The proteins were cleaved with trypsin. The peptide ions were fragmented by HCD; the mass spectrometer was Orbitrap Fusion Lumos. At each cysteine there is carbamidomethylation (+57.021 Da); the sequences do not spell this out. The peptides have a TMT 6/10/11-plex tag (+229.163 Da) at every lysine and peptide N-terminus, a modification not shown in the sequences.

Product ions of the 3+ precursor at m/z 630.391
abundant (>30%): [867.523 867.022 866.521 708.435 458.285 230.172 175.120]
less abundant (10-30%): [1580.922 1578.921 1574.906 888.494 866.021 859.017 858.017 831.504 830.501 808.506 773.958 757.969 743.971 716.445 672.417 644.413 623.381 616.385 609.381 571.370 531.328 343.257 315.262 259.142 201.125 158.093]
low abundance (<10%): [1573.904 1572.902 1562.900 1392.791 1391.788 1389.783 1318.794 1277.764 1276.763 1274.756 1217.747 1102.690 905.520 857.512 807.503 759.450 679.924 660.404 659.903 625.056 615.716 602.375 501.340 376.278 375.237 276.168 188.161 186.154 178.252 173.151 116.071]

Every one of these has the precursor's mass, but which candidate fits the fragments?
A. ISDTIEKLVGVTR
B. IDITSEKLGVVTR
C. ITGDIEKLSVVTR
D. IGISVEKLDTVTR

(B)

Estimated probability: 99%
Labelled peaks: {"y1-NH3": 158.093, "y1": 175.120, "int VT": 201.125, "tag ion": 230.172, "y2-NH3": 259.142, "y2": 276.168, "a1": 315.262, "b1": 343.257, "y3": 375.237, "b2": 458.285, "y7²⁺": 501.340, "y5": 531.328, "b3": 571.370, "y9²⁺": 609.381, "b7²⁺": 623.381, "y6": 644.413, "y10²⁺": 659.903, "y10²⁺ 13C": 660.404, "b4": 672.417, "b8²⁺": 679.924, "b9²⁺": 708.435, "y11²⁺": 716.445, "b10²⁺": 757.969, "b5": 759.450, "y12²⁺": 773.958, "b11²⁺": 807.503, "b6": 888.494, "y9": 1217.747, "y10": 1318.794}